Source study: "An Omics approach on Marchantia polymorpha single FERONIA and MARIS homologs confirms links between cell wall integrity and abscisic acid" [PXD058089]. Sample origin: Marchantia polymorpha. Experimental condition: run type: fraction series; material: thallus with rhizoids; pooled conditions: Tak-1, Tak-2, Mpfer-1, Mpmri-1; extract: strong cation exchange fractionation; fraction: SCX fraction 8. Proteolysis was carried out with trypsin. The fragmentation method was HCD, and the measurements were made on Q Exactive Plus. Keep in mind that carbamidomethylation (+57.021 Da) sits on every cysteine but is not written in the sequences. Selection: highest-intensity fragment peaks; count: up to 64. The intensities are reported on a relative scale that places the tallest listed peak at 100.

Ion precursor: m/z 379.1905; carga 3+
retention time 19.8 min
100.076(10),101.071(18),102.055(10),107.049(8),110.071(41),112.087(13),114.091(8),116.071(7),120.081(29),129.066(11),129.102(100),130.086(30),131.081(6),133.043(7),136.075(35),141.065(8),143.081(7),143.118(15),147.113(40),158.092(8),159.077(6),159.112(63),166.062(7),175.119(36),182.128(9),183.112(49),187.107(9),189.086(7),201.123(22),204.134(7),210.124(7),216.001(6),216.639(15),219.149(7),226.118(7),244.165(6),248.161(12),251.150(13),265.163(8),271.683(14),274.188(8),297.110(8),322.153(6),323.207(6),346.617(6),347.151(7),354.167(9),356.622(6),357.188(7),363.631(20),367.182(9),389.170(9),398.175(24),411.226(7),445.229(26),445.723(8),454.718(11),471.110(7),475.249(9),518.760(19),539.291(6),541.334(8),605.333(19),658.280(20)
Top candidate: QVLHSCYTK 99%
Theoretical neutral mass: 1134.5492 Da | Precursor mass error: +0.4 ppm | From protein: Selenoprotein O (AXG93_4776s1120, A0A176VSA8) | Position in protein: 156-164
Ion assignments:
101.071,a1+
110.071,immonium H
116.071,y2-NH3++
129.102,y1-H2O+
130.086,y1-NH3+
133.043,immonium C(cam)
136.075,immonium Y
147.113,y1+
210.124,b2-H2O+
248.161,y2+
323.207,b3-H2O+
354.167,b6-H2O++
389.170,y6-H2O++
398.175,y6++
411.226,y3+
454.718,y7++
658.280,y5+